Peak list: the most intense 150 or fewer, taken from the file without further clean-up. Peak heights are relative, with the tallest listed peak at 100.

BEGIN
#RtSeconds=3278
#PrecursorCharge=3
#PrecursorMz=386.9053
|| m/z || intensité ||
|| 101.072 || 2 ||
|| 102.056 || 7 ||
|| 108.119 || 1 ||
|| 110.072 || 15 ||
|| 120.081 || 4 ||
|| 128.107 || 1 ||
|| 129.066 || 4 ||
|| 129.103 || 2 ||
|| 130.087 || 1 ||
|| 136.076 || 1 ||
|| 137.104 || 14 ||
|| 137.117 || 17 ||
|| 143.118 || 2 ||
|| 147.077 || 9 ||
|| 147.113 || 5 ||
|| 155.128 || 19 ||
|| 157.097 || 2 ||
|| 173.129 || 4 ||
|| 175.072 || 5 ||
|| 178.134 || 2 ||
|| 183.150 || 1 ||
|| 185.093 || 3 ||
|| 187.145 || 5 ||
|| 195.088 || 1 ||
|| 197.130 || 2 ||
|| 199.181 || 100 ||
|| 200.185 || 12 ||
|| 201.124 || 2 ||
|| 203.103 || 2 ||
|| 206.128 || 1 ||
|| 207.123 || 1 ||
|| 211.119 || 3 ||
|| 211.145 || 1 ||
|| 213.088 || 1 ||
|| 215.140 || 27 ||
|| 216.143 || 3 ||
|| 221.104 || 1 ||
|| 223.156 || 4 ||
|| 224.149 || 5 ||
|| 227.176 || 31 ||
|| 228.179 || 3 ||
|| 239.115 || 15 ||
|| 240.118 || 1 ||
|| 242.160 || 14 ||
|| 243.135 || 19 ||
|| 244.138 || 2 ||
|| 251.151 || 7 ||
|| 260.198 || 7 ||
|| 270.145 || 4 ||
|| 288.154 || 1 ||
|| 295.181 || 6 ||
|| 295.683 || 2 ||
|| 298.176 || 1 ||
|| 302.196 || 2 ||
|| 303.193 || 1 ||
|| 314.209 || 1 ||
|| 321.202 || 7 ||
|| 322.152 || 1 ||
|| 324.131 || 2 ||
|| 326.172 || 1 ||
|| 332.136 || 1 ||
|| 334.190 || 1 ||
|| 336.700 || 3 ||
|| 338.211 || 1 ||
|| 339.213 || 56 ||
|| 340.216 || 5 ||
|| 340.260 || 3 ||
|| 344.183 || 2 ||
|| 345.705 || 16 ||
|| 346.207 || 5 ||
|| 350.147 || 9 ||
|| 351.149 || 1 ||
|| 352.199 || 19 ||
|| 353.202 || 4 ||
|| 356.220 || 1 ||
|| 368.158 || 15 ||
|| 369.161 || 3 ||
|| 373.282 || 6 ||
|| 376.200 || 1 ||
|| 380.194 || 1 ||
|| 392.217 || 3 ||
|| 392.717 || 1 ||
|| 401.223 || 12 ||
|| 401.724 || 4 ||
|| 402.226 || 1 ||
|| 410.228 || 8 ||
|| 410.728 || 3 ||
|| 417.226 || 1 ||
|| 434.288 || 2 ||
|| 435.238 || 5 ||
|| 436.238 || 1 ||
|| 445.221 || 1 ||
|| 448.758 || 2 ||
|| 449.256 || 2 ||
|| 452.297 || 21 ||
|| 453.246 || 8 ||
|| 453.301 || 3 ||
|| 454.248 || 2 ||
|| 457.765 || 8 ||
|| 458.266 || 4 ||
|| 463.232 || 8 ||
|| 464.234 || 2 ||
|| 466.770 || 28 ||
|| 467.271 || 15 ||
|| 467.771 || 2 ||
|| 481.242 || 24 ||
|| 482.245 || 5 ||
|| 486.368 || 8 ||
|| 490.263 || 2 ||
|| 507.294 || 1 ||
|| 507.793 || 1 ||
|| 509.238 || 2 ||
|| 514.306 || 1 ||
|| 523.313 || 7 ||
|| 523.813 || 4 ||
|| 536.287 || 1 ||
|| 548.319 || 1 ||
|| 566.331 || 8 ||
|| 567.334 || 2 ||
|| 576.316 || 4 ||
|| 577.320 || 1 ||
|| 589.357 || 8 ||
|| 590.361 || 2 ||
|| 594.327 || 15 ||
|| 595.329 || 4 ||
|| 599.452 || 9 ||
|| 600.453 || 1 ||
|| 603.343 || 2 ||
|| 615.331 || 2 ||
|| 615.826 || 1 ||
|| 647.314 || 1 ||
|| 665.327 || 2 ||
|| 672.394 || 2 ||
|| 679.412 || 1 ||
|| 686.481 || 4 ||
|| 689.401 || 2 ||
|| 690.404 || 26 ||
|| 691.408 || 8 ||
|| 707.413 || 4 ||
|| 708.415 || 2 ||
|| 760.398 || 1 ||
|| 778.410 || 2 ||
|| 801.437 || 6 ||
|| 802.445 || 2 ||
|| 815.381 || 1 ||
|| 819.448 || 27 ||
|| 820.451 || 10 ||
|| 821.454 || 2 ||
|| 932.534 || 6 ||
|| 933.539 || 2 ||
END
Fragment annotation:
155.128	y1 +K[Label:13C(6)15N(2)]
242.160	y2 +S
339.213	y3 +P
452.297	y4 +L
589.357	y5 +H
295.181	y5^2
690.404	y6 +T
345.705	y6^2
819.448	y7 +E
410.228	y7^2
932.534	y8 +L
466.770	y8^2
523.313	y9^2 +L
227.176	b2 +LL
340.260	b3 +L
707.413	b6 +ETH
137.117	y1-18
224.149	y2-18
321.202	y3-18
434.288	y4-18
672.394	y6-18
336.700	y6-18^2
801.437	y7-18
401.223	y7-18^2
457.765	y8-18^2
514.306	y9-18^2
689.401	b6-18
199.181	a2
679.412	a6
157.097	internal PS-28
183.150	internal LP-28
185.093	internal PS
211.119	internal TH-28
211.145	internal LP
215.140	internal LE-28
221.104	internal TH-18
223.156	internal HL-28
239.115	internal TH
243.135	internal LE
251.151	internal HL
298.176	internal LPS
326.172	internal LET-18
334.190	internal THL-18
338.211	internal LLE-18
344.183	internal LET
350.147	internal ETH-18
352.199	internal THL
356.220	internal LLE
368.158	internal ETH
435.238	internal HLPS
481.242	internal LETH
102.056	immonium E
110.072	immonium H
200.185	a2 13C
216.143	internal LE-28 13C
228.179	b2 13C
240.118	internal TH 13C
244.138	internal LE 13C
295.683	y5^2 13C
340.216	y3 13C
346.207	y6^2 13C
351.149	internal ETH-18 13C
353.202	internal THL 13C
369.161	internal ETH 13C
401.724	y7-18^2 13C
402.226	y7-18^2 13C2
410.728	y7^2 13C
436.238	internal HLPS 13C
453.301	y4 13C
458.266	y8-18^2 13C
467.271	y8^2 13C
467.771	y8^2 13C2
482.245	internal LETH 13C
523.813	y9^2 13C
590.361	y5 13C
691.408	y6 13C
708.415	b6 13C
802.445	y7-18 13C
820.451	y7 13C
821.454	y7 13C2
933.539	y8 13C
Assignment: LLLETHLPSK[Label:13C(6)15N(2)]
Chance of being right: 0.99
Lower-ranked matches: -
Modified residues: a heavy SILAC label on K10 | Elemental formula: C47[13C]6H91N11[15N]2O15 | Precursor mass error: +3.5 ppm | Share of listed intensity explained: 78% | Protein: Nucleolar protein 56 (NOP56, O00567) | Position in protein: 78-87 | Protein's organism: Homo sapiens | Measured neutral mass: 1157.694 Da | Stretches of unproven order: none

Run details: Sample from Homo sapiens. The sample: strain: SNU-16; material: cells; health: stomach cancer; fraction: fraction 6. The protease used was trypsin. Mass spectrometer Q Exactive, fragmentation HCD.